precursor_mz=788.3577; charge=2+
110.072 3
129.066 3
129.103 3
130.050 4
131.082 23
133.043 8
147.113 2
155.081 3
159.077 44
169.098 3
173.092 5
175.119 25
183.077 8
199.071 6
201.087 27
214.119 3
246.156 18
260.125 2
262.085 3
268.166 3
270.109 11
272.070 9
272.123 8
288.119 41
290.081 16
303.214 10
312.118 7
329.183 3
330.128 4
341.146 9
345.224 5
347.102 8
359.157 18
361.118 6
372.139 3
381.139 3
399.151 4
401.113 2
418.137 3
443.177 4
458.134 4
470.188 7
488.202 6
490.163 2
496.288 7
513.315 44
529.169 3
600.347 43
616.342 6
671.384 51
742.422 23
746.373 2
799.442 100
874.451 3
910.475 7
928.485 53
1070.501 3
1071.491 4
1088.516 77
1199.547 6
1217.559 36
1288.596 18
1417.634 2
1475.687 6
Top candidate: SAEAEC[Carbamidomethyl]EGAASPAVAR
Estimated confidence: confident, 99%
Formula: C62H102N20O26S; Mass error: +0.9 ppm; Share of listed intensity explained: 91%; Cleavages seen: 13 of 15; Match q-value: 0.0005; Observed mass: 1574.701 Da
Annotated peaks:
129.066 → internal-GA
131.082 → a2
133.043 → imm. C(cam)
159.077 → b2
169.098 → internal-PA
173.092 → internal-AE-28
175.119 → y1
183.077 → internal-AE-18
201.087 → internal-AE
246.156 → y2
260.125 → a3
262.085 → internal-EC[Carbamidomethyl]-28
268.166 → internal-PAV
270.109 → b3-18
272.070 → internal-EC[Carbamidomethyl]-18
272.123 → internal-AEA
288.119 → b3
290.081 → internal-EC[Carbamidomethyl]
312.118 → internal-EAE-18
330.128 → internal-EAE
341.146 → b4-18
345.224 → y3
347.102 → internal-C[Carbamidomethyl]EG
359.157 → b4
361.118 → internal-AEC[Carbamidomethyl]
418.137 → internal-C[Carbamidomethyl]EGA
470.188 → b5-18
488.202 → b5
490.163 → internal-EAEC[Carbamidomethyl]
496.288 → y5-17
513.315 → y5
600.347 → y6
671.384 → y7
742.422 → y8
799.442 → y9
910.475 → y10-18
928.485 → y10
1070.501 → y11-18
1071.491 → y11-17
1088.516 → y11
1199.547 → y12-18
1217.559 → y12
1288.596 → y13
1417.634 → y14

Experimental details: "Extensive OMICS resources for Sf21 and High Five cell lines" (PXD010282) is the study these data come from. The study covers Spodoptera frugiperda and Trichoplusia ni. Sample details: strain: Sf21; material: cells; extract: tryptic peptides, high pH reversed-phase prefractionated; method: MaxQuant Andromeda peak list, HCD FTMS. Digestion of the proteins employed trypsin. These are deconvoluted peaks, so an ion of higher charge, the precursor included, can appear at its 1+ m/z.